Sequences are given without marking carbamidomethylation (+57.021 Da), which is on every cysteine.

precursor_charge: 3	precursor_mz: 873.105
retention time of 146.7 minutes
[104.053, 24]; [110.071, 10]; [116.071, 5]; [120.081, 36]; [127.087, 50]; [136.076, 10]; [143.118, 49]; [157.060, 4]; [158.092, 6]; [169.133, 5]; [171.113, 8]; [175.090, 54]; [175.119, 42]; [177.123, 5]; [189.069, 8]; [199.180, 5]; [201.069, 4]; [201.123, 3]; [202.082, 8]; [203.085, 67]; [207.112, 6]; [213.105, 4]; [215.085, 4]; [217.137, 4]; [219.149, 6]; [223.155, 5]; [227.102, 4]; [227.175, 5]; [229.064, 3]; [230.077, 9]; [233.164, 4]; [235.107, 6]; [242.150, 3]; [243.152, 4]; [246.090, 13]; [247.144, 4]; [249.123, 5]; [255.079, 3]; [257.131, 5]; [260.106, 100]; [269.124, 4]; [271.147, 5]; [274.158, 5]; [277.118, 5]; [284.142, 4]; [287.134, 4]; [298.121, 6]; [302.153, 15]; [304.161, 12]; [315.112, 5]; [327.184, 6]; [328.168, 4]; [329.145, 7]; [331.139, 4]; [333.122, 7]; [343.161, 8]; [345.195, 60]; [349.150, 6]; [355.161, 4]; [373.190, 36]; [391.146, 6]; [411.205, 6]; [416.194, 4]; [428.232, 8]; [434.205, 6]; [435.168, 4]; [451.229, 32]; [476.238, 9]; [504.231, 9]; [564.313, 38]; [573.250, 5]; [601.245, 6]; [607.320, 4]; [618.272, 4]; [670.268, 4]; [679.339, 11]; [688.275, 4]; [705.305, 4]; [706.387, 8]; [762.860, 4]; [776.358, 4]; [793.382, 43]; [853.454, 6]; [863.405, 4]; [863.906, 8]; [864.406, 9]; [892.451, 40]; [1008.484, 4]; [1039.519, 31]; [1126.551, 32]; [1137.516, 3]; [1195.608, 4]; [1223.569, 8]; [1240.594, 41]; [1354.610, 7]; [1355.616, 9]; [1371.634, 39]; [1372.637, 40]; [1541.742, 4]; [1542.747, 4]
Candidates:
1) HIQDLVFLDNITASDTPEQFWK (85%)
Molecular formula: C120H177N29O37
Calculated mass: 2616.2860 Da
Intensity explained: 10%
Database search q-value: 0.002
Fragment ions: {"immonium H": 110.071, "immonium F": 120.081, "a2": 223.155, "b5++": 304.161, "b5": 607.320, "b6": 706.387, "b7": 853.454, "b16++": 892.451, "y9": 1137.516, "b10": 1195.608}

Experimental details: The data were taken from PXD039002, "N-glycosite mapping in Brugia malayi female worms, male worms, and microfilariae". Species of origin: Brugia malayi. Sample conditions: material: microfilariae; time: microfilariae; treatment: PNGase F deglycosylation in 18O water; extract: total tryptic peptides (no enrichment). Digestion was done with trypsin. Precursors were fragmented using HCD; instrument: Q Exactive.